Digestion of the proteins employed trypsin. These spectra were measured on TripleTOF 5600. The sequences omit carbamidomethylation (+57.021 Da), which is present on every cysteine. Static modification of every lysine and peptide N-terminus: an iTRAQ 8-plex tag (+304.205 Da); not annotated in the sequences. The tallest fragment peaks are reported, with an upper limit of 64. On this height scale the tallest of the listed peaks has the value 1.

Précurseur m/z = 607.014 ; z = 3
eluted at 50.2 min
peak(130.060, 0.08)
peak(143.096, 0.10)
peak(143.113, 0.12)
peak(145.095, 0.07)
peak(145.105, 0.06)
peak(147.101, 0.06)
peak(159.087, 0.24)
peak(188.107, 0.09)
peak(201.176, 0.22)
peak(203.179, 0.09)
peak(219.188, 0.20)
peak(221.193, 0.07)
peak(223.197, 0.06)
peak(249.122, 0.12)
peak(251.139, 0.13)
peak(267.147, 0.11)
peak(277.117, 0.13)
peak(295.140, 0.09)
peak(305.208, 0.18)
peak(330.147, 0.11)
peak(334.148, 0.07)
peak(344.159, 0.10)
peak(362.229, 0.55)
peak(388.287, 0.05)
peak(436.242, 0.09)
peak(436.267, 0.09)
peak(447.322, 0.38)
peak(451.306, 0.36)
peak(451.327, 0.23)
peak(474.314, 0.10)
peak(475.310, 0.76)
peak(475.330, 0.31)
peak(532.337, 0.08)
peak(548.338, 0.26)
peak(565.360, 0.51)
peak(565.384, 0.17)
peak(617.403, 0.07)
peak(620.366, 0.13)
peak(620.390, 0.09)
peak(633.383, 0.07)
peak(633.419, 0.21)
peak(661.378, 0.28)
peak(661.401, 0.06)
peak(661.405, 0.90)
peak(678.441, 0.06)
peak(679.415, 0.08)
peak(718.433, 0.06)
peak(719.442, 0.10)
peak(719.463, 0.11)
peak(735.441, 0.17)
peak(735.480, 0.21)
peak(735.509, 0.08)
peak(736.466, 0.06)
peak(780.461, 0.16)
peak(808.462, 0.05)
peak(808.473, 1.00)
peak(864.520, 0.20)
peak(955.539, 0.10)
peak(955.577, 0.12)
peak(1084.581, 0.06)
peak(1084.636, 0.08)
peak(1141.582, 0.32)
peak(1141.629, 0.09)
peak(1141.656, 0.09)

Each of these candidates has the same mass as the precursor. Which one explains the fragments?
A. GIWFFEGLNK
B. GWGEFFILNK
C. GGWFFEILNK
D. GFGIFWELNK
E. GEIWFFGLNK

A; GIWFFEGLNK. Tally of matched b and y ions: 11 for A, 4 for B, 4 for C, 5 for D and 6 for E.

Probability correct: 0.99
What each peak is:
362.229 b1
447.322 a2
475.310 b2
548.338 y2-NH3
565.360 y2
661.401 b3
661.405 y3-NH3
678.441 y3
718.433 y4-NH3
735.480 y4
808.462 b4
864.520 y5
955.539 b5
1084.581 b6
1141.582 b7
1141.629 y7-NH3